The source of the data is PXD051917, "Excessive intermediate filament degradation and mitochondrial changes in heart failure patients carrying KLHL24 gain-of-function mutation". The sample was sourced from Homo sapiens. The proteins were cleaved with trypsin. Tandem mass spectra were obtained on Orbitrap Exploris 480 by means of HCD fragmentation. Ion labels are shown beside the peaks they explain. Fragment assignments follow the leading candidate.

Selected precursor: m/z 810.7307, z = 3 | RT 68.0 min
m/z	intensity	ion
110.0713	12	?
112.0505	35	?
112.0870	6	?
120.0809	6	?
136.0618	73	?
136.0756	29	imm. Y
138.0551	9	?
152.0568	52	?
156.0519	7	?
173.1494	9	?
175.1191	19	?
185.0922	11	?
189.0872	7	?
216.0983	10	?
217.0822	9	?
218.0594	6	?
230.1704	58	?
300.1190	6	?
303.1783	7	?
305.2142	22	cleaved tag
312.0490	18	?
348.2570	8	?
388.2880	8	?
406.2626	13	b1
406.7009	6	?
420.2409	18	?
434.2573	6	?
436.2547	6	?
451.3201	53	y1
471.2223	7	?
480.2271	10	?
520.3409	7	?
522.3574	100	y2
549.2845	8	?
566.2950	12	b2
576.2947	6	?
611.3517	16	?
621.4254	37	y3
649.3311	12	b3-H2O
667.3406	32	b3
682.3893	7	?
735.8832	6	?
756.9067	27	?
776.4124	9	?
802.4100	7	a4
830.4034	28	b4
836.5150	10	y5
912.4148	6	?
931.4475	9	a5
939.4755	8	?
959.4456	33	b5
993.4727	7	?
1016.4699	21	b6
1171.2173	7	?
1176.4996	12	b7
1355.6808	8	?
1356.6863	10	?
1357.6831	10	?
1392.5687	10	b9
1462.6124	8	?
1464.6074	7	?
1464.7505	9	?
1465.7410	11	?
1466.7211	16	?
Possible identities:
1) [TMTpro]-TC[Carbamidomethyl]TYEGC[Carbamidomethyl]SETTSQVAK[TMTpro]: very high
PTMs: a TMTpro tag on the N-terminus, carbamidomethylation on C2, carbamidomethylation on C7 and a TMTpro tag on K16
Elemental formula: C88[13C]14H166N22[15N]4O37S2
Calculated mass: 2429.1700 Da
Precursor mass error: +0.1 ppm
Explained intensity: 41%
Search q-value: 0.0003
Protein match: Regulatory factor X-associated protein (RFXAP, O00287)
Position in protein: 140-155
Species: Homo sapiens